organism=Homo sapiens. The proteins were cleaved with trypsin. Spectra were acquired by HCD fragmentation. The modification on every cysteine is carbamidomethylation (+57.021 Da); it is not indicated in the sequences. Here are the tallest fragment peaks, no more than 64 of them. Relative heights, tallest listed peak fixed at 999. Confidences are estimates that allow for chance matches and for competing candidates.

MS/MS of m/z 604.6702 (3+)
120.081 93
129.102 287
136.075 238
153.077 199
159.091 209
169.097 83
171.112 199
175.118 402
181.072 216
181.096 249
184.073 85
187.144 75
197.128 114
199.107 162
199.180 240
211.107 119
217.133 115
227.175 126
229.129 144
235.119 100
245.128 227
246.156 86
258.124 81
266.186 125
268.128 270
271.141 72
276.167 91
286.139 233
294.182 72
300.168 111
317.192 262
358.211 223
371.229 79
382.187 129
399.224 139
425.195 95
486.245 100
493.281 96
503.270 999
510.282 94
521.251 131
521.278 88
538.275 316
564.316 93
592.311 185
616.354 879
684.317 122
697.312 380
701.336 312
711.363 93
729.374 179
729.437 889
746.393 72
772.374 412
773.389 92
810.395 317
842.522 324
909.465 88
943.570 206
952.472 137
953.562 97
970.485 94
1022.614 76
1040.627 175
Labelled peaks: {"175.12": "y1+", "246.16": "y2+", "317.19": "y3+", "503.27": "y4+", "616.35": "y5+", "729.44": "y6+", "842.52": "y7+", "943.57": "y8+", "1040.63": "y9+", "181.07": "b1+", "425.20": "b3+", "538.28": "b4+", "701.34": "b5+", "772.37": "b6+", "970.49": "b8+", "229.13": "y2-NH3+", "300.17": "y3-NH3+", "486.25": "y4-NH3+", "1022.61": "y9-H2O+", "952.47": "b8-H2O+", "153.08": "a1+", "510.28": "a4+", "169.10": "internal AP", "171.11": "internal PT-CO", "181.10": "internal PT-H2O", "199.11": "internal PT", "199.18": "internal IL-CO", "217.13": "internal PF-CO", "227.18": "internal IL", "245.13": "internal PF", "258.12": "internal WA", "358.21": "internal PFL", "521.28": "internal PFLY", "592.31": "internal PFLYA", "120.08": "F immonium", "136.08": "Y immonium", "159.09": "W immonium"}
Top hit: [Carbamyl]-HPFLYAPTILLWAAR
Match confidence: 99%
PTMs: carbamylation on the N-terminus
Formula: C89H130N22O19
Precursor error: +0.3 ppm
Matched intensity: 71%
Bond coverage: 13 of 14
Protein match: Alpha-fetoprotein (AFP, P02771)
Species: Homo sapiens
Measured neutral mass: 1810.989 Da